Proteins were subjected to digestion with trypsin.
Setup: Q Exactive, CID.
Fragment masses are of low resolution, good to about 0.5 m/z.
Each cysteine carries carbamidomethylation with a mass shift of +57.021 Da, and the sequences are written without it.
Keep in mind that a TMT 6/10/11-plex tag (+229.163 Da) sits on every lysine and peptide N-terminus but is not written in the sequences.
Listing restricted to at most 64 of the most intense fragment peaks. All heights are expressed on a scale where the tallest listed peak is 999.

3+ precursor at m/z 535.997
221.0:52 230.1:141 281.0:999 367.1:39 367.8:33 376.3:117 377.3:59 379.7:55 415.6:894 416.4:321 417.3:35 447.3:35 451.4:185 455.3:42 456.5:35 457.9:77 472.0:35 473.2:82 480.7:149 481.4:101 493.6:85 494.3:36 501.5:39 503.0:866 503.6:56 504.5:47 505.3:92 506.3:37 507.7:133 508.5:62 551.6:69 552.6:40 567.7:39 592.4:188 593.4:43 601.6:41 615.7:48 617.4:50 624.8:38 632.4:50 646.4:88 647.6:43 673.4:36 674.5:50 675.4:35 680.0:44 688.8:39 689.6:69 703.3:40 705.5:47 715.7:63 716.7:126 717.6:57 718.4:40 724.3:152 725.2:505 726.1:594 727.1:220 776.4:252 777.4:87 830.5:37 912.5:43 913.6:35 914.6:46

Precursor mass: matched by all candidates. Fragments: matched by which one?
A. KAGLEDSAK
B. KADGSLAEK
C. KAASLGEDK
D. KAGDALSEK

Answer: D

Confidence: 99%
Interpreted peaks: y1+ at 376.3; b4++ at 415.6; b5++ at 451.4; y2+ at 505.3; y2+ iso1 at 506.3; b6++ at 507.7; y3+ at 592.4; y3+ iso1 at 593.4; y4+ at 705.5; y5+ at 776.4; y5+ iso1 at 777.4; b4+ at 830.5